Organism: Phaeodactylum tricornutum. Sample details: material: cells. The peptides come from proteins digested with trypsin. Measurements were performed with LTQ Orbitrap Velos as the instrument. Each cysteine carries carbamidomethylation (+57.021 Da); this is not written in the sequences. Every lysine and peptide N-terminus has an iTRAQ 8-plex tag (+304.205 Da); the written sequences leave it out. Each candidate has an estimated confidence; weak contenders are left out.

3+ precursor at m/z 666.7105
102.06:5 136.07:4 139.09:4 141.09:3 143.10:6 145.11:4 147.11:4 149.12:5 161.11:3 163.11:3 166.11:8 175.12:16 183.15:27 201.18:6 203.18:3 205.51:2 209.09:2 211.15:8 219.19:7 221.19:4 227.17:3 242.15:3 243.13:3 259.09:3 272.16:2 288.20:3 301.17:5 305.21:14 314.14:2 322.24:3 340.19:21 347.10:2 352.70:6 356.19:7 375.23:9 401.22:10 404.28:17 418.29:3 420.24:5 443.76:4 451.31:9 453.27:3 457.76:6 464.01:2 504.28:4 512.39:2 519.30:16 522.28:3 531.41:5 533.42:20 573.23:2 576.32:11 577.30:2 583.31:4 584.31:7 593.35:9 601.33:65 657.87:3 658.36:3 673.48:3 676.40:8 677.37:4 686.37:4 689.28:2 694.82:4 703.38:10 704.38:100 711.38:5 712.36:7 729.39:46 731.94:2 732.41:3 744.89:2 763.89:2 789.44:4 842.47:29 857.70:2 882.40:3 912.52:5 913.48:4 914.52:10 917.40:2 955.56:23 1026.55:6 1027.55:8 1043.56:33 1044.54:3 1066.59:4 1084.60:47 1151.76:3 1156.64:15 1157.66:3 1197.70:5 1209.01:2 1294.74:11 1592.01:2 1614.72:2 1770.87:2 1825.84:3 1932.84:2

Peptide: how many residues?
Peptide length = 15 residues.

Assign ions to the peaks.
175.12 y1 +R
288.20 y2 +L
375.23 y3 +S
504.28 y4 +E
601.33 y5 +P
301.17 y5^2
729.39 y6 +Q
842.47 y7 +I
955.56 y8 +L
1084.60 y9 +E
1197.70 y10 +I
1294.74 y11 +P
404.28 b1 +V
519.30 b2 +N[Deamidated]
576.32 b3 +G
704.38 b4 +Q
914.52 b6 +PI
1043.56 b7 +E
1156.64 b8 +L
583.31 y5-H2O
584.31 y5-NH3
711.38 y6-H2O
712.36 y6-NH3
356.19 y6-H2O^2
1066.59 y9-H2O
703.38 y12-NH3^2
686.37 b4-H2O
1026.55 b7-NH3
676.40 a4
183.15 internal PI-CO
211.15 internal PI
227.17 internal LI
242.15 internal IQ
243.13 internal IE
314.14 internal PES
340.19 internal PIE
453.27 internal PIEL
102.06 immonium E
1027.55 b7-NH3 iso1

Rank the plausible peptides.
VN[Deamidated]GQPIELIQPESLR [99%]

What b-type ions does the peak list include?
b1, b2, b3, b4, b6, b7 and b8.

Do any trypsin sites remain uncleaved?
No.

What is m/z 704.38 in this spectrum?
The peak at m/z 704.38 comes from b4, that is, the first 4 residues (VNGQ), charge 1+.